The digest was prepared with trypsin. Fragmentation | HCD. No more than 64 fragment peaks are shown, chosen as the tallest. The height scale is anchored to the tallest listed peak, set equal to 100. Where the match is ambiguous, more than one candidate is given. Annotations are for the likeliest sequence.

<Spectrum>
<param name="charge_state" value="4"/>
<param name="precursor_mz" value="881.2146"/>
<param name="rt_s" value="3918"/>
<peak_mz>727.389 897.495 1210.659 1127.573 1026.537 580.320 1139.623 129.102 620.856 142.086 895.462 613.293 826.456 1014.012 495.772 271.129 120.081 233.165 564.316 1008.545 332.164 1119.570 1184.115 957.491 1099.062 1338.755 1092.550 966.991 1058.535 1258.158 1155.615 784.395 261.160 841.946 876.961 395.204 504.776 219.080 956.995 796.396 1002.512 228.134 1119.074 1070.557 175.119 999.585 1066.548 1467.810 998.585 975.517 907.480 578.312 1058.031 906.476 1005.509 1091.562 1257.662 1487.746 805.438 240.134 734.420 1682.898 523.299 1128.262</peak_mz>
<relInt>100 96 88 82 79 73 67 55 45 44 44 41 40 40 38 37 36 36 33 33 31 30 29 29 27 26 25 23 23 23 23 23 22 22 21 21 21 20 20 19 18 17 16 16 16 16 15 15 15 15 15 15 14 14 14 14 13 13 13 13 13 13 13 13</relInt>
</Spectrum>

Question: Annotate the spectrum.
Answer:
175.119 y1
395.204 y3
523.299 y4
580.320 y5
727.389 y6
826.456 y7
897.495 y8
1026.537 y9
1139.623 y10
1210.659 y11
1338.755 y12
1682.898 y15
841.946 y15(2+)
906.476 y16(2+)
956.995 y17(2+)
1014.012 y18(2+)
1070.557 y19(2+)
1099.062 y20(2+)
1127.573 y21(2+)
1184.115 y22(2+)
1257.662 y23(2+)
142.086 b1
271.129 b2
613.293 b5
895.462 b8
1008.545 b9
504.776 b9(2+)
1155.615 b10
578.312 b10(2+)
805.438 b15(2+)
1092.550 b20(2+)
1005.509 y18-NH3(2+)
1119.074 y21-NH3(2+)
495.772 b9-H2O(2+)
876.961 precursor-NH3(4+)
228.134 internal LN
233.165 internal LF-CO
261.160 internal LF
120.081 immonium F
957.491 y17(2+) M+1
1119.570 y21-NH3(2+) M+1
1258.158 y23(2+) M+1

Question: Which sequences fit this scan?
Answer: (ac)-VEADRPGKLFIGGLNTETNEKALEAVFGKYGR
Confidence: secure, 99%

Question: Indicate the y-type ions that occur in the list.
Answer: y1, y3, y4, y5, y6, y7, y8, y9, y10, y11, y12, y15, y16, y17, y18, y19, y20, y21, y22 and y23.

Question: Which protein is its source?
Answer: RNA-binding motif protein, X chromosome (RBMX, P38159), residues 2 to 33.

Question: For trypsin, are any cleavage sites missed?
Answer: Total missed: 3 (after K8, K21 and K29).

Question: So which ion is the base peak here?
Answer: The ion y6 accounts for m/z 727.389: the last 6 residues (FGKYGR), charge 1+.